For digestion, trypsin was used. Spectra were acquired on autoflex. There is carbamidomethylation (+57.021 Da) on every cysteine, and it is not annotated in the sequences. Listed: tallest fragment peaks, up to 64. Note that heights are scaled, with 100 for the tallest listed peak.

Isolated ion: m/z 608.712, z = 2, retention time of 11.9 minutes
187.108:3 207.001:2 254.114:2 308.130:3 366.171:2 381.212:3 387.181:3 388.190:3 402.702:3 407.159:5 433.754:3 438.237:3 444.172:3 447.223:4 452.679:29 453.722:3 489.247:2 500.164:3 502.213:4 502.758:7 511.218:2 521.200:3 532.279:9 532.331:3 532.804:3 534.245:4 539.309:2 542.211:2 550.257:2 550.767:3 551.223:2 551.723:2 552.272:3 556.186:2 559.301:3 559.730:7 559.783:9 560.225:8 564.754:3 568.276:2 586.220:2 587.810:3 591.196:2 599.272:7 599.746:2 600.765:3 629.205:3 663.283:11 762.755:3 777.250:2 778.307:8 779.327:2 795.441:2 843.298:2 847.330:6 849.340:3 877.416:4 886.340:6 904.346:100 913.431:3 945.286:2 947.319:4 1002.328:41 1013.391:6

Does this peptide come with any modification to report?
Modified: yes (phosphorylation on S4).

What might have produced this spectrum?
DVGS(ph)DEEEEK
Certainty: very strong, 99%

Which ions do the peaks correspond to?
- 534.245: y(4)
- 663.283: y(5)
- 778.307: y(6)
- 1002.328: y(8)
- 387.181: y(3)-H2O
- 847.330: y(7)-H3PO4
- 904.346: y(8)-H3PO4
- 452.679: y(8)-H3PO4 2+
- 502.213: y(9)-H3PO4 2+
- 254.114: b(3)-H2O
- 843.298: b(8)-H3PO4
- 187.108: a(2)
- 559.730: precursor-H3PO4 2+

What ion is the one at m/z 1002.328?
mz=1002.328; ion=y(8); description=the last 8 residues (GSDEEEEK), charge 1+

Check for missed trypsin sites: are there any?
Zero.